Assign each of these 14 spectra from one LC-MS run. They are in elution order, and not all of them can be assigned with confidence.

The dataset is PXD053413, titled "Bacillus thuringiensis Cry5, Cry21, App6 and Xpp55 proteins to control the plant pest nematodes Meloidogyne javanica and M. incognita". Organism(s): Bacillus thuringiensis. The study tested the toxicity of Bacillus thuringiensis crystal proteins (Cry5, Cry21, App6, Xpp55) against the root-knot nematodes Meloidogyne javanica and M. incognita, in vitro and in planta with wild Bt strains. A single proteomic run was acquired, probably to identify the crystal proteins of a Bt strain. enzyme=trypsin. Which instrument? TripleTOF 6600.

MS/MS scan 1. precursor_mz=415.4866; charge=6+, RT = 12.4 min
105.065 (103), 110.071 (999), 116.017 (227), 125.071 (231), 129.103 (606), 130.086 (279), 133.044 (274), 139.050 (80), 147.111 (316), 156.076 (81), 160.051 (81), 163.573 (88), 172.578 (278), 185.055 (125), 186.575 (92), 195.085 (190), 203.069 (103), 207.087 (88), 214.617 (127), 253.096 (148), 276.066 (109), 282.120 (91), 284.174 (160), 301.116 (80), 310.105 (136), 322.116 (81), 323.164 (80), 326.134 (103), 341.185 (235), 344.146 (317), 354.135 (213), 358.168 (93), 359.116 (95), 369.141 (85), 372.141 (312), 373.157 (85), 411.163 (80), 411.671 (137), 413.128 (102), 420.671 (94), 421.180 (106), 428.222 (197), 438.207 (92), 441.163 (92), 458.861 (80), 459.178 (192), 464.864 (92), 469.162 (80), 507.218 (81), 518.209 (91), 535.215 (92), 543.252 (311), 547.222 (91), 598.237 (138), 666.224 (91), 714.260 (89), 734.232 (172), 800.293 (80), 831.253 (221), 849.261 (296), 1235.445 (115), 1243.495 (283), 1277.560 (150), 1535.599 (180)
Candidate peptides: no reliable match
Measured neutral mass: 2486.876 Da

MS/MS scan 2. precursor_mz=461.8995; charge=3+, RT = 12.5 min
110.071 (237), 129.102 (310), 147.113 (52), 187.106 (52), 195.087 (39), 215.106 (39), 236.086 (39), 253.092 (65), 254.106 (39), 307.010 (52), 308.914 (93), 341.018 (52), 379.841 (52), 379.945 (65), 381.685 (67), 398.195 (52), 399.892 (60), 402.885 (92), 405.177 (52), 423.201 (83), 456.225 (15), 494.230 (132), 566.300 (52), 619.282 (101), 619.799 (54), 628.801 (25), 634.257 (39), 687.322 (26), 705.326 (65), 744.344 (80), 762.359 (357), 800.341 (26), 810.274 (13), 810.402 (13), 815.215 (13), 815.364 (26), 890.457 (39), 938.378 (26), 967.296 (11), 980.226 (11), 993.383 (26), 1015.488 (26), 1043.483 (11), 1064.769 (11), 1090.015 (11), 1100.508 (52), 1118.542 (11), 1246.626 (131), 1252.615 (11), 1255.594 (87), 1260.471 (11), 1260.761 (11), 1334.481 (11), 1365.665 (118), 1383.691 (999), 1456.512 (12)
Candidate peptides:
1) HDVAAKGEEKGDK (90%)
Molecular formula: C57H94N18O22; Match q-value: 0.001; Measured neutral mass: 1382.677 Da; Order not fixed by the main ion series: V3-A4, G7-D12
Annotation:
mz,ion
147.113,y1
762.359,y7
381.685,y7++
890.457,y8
566.300,y11++
1246.626,y12
253.092,b2
423.201,b4
494.230,b5
129.102,y1-H2O
687.322,y6-H2O
744.344,y7-H2O
456.225,p-NH3+++
1383.691,p
110.071,Imm-H

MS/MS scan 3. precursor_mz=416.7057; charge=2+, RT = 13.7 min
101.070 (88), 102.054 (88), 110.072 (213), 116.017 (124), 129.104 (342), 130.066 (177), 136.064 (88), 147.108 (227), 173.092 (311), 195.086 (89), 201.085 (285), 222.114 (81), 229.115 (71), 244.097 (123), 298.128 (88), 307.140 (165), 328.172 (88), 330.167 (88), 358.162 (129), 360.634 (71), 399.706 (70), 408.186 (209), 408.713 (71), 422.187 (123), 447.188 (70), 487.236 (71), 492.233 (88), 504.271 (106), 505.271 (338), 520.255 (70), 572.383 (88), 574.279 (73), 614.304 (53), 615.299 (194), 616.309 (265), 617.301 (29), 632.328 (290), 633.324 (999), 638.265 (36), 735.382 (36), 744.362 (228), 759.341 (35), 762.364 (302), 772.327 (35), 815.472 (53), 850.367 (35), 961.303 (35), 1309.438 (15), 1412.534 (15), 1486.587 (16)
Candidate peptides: no peptide assigned
Measured neutral mass: 831.397 Da

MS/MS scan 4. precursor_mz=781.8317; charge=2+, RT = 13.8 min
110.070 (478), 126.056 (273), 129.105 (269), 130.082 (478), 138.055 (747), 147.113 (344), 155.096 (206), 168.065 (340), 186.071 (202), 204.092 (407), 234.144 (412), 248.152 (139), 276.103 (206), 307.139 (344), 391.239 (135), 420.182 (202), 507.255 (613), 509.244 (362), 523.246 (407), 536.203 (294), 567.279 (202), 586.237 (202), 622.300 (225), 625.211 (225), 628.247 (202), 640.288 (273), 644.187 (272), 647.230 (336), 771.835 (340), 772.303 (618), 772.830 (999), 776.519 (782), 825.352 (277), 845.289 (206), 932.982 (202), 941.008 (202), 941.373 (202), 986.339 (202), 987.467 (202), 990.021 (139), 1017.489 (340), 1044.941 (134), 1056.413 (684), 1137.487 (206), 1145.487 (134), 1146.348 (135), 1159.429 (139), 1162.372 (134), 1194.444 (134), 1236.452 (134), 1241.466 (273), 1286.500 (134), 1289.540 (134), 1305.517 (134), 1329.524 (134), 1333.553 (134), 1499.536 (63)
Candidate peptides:
1) EKC[+57.0215]HRDDDWSSK (80%)
2) anything else (20%)
Measured neutral mass: 1561.649 Da
Annotation:
mz,ion
147.113,y1
234.144,y2
507.255,y4
1145.487,y9
1305.517,y10
941.373,b7
1056.413,b8
1329.524,b10
772.830,p-H2O++
110.070,Imm-H

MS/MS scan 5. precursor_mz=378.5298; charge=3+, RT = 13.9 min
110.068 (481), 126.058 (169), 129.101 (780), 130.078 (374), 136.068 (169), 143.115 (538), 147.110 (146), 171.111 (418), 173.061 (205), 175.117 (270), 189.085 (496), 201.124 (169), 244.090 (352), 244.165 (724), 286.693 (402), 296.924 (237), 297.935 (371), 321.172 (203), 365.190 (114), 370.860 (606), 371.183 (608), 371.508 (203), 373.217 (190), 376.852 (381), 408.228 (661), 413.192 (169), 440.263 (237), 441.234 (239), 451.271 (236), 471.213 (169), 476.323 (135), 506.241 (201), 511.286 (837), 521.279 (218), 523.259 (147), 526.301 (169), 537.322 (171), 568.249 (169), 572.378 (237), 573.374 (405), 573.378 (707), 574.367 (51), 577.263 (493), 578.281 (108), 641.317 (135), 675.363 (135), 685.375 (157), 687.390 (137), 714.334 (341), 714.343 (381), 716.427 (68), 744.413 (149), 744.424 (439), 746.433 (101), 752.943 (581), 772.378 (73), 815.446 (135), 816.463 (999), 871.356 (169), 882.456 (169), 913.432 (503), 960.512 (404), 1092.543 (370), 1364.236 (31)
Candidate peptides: no peptide assigned
Measured neutral mass: 1132.568 Da

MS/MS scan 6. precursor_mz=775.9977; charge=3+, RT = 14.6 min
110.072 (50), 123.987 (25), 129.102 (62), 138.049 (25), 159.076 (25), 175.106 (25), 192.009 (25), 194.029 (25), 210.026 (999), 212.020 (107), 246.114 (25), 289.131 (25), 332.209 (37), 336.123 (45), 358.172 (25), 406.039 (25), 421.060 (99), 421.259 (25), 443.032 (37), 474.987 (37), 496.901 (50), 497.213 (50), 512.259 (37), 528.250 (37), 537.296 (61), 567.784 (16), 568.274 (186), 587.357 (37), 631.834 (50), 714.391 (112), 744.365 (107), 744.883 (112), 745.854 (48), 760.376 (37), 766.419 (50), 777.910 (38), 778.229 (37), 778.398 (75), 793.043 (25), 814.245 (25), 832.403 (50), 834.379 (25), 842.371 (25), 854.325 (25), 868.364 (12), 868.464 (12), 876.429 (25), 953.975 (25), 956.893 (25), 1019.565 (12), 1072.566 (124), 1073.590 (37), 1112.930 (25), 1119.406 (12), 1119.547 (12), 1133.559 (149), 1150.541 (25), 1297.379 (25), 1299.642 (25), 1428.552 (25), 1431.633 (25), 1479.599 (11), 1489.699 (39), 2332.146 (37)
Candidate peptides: none found
Measured neutral mass: 2324.971 Da

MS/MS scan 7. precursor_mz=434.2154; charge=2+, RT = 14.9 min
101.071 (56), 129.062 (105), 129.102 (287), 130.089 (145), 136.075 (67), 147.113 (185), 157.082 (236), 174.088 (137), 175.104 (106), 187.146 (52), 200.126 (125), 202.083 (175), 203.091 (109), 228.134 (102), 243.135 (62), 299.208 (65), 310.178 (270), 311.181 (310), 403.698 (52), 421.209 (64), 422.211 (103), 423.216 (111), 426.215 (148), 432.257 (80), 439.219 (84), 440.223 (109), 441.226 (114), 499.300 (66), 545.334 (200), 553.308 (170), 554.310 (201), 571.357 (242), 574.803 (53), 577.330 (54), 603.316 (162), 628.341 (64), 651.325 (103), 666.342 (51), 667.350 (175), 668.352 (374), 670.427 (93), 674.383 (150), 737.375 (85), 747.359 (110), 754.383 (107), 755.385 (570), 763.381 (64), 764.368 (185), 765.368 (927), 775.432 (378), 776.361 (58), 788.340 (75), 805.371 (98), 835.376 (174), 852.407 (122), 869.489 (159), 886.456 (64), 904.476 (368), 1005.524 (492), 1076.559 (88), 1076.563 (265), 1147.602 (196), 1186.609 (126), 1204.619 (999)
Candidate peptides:
1) NSNLEYK (70%)
2) anything else (30%)
Measured neutral mass: 866.416 Da
Annotation:
mz,ion
147.113,y1
310.178,y2
439.219,y3
666.342,y5
202.083,b2
129.102,y1-H2O
130.089,y1-NH3
421.209,y3-H2O
174.088,a2
136.075,Imm-Y

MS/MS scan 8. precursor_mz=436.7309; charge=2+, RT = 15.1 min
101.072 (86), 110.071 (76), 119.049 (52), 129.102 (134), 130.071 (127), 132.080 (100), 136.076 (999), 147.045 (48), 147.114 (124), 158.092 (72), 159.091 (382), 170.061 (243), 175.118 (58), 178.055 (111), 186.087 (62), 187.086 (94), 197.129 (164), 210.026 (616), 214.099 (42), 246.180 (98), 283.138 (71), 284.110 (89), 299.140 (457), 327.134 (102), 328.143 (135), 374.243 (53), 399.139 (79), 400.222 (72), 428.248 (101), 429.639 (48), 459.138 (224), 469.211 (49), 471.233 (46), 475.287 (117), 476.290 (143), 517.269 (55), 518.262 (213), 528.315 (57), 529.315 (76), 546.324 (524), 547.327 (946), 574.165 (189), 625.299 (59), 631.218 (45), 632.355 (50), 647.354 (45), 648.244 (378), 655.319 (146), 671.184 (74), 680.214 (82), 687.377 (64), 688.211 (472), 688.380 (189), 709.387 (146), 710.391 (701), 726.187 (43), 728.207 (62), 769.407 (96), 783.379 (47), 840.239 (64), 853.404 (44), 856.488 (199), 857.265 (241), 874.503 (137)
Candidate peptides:
1) YYATQVK (98%)
Molecular formula: C41H61N9O12; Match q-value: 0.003; Measured neutral mass: 871.447 Da; Order not fixed by the main ion series: none
Annotation:
mz,ion
147.114,y1
246.180,y2
374.243,y3
475.287,y4
546.324,y5
709.387,y6
327.134,b2
129.102,y1-H2O
528.315,y5-H2O
299.140,a2
400.222,internal-ATQV
101.072,Imm-Q
136.076,Imm-Y

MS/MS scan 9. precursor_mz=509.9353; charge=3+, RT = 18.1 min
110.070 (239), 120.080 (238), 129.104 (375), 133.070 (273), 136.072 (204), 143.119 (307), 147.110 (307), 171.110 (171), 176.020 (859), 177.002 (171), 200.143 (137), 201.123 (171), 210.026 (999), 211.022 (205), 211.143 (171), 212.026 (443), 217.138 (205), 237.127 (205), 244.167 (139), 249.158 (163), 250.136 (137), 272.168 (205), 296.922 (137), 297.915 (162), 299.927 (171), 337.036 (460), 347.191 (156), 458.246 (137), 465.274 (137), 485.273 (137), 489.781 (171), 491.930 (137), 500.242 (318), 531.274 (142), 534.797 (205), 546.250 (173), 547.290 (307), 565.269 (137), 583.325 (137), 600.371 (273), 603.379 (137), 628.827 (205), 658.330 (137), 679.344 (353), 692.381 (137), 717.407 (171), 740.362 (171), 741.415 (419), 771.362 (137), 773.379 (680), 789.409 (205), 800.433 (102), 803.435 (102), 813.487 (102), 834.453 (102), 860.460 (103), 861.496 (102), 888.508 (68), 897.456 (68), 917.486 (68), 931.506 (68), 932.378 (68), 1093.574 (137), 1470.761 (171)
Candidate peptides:
1) GITYDTGGYSLKPR (55%)
2) anything else (45%)
Measured neutral mass: 1526.784 Da
Annotation:
mz,ion
272.168,y2
489.781,y9++
1093.574,y10
547.290,y10++
628.827,y11++
679.344,y12++
1470.761,y13
171.110,b2
803.435,y7-NH3
860.460,y8-NH3
143.119,a2
244.167,a3

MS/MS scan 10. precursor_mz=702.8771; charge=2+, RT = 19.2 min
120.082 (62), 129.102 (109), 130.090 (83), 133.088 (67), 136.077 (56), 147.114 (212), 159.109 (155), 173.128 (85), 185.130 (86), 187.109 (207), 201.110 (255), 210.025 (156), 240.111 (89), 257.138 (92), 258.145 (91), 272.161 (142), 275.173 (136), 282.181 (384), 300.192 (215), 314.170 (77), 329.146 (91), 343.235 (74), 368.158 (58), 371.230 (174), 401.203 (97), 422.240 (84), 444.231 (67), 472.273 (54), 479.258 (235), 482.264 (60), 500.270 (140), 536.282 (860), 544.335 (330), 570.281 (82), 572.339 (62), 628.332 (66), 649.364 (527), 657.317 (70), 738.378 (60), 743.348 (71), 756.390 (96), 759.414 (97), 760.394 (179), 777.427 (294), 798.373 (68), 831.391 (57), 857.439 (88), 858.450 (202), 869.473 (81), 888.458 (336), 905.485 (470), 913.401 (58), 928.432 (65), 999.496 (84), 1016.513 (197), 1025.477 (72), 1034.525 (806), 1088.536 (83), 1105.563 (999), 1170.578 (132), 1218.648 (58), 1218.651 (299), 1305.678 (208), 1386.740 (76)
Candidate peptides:
1) VSLNDLNSTKWK (75%)
2) anything else (25%)
Measured neutral mass: 1403.740 Da
Annotation:
mz,ion
147.114,y1
649.364,y5
1105.563,y9
1218.648,y10
1305.678,y11
187.109,b2
300.192,b3
756.390,b7
129.102,y1-H2O
1088.536,y9-NH3
282.181,b3-H2O
738.378,b7-H2O

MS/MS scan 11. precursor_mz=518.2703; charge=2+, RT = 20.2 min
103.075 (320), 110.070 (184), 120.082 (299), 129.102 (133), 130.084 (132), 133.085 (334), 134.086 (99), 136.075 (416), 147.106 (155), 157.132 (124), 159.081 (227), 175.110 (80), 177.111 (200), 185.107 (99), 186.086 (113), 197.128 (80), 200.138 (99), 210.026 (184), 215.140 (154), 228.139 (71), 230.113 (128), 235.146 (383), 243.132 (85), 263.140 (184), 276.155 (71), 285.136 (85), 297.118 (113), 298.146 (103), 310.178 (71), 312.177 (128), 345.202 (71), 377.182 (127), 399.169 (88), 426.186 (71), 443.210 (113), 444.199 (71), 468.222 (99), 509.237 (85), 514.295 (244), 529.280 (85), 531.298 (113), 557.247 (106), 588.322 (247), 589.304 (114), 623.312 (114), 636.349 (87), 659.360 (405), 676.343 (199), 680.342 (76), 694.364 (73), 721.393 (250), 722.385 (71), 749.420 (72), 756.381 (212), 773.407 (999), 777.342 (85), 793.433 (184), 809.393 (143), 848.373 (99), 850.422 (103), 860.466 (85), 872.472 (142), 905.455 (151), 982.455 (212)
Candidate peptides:
1) YVNAGWLGR (85%)
2) anything else (15%)
Molecular formula: C48H70N14O12; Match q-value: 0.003; Measured neutral mass: 1034.526 Da; Order not fixed by the main ion series: W6-R9
Annotation:
mz,ion
531.298,y4
588.322,y5
659.360,y6
773.407,y7
872.472,y8
263.140,b2
377.182,b3
756.381,y7-NH3
235.146,a2
136.075,Imm-Y

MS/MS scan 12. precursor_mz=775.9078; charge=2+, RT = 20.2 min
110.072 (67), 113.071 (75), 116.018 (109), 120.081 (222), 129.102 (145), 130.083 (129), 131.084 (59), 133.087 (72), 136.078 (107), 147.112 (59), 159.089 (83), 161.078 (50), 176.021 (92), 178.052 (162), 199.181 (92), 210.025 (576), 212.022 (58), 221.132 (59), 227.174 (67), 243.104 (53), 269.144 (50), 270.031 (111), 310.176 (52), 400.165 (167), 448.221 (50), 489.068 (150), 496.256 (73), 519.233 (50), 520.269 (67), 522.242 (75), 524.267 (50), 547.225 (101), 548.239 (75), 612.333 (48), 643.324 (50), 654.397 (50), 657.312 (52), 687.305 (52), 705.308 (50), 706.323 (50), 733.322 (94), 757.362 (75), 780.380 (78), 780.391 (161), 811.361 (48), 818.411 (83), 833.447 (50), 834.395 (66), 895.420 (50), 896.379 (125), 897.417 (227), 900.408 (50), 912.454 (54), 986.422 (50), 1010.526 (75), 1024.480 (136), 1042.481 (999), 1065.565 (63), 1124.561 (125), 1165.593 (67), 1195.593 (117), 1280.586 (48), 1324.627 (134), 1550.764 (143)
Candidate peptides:
1) LLEANIQLDGSSYK (98%)
Molecular formula: C68H111N17O24; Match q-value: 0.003; Measured neutral mass: 1549.801 Da; Order not fixed by the main ion series: Q7-S12
Annotation:
mz,ion
147.112,y1
310.176,y2
897.417,y8
1010.526,y9
1124.561,y10
1195.593,y11
1324.627,y12
227.174,b2
129.102,y1-H2O
524.267,b5-NH3
199.181,a2
136.078,Imm-Y

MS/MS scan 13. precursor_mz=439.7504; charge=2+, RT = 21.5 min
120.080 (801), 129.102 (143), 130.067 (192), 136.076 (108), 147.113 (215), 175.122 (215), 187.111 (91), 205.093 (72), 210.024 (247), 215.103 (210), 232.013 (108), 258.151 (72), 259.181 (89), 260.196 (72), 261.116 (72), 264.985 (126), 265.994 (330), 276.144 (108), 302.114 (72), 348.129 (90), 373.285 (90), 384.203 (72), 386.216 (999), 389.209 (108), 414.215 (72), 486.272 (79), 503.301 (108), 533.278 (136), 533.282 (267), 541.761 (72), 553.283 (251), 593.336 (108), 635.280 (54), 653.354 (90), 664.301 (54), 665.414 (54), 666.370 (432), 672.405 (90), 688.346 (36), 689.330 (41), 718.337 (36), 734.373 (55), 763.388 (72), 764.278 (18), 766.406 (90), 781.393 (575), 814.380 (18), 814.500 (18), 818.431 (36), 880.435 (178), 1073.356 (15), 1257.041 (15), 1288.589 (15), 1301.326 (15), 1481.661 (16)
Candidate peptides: no confident match
Measured neutral mass: 877.486 Da

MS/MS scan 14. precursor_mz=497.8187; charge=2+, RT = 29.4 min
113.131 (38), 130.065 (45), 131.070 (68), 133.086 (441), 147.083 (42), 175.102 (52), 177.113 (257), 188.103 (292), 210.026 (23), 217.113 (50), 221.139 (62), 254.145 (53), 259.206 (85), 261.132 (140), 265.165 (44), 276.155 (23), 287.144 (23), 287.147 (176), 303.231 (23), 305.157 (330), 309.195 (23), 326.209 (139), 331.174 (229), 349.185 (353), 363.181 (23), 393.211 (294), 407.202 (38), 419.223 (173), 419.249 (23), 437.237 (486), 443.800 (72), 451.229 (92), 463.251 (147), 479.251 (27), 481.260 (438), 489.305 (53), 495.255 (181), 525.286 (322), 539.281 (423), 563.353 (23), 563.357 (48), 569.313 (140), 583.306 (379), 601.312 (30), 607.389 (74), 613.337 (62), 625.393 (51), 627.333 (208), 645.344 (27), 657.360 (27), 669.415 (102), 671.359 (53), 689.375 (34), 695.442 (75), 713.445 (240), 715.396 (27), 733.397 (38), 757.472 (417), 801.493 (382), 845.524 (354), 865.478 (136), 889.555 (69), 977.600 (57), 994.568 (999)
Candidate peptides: no peptide assigned
Measured neutral mass: 993.623 Da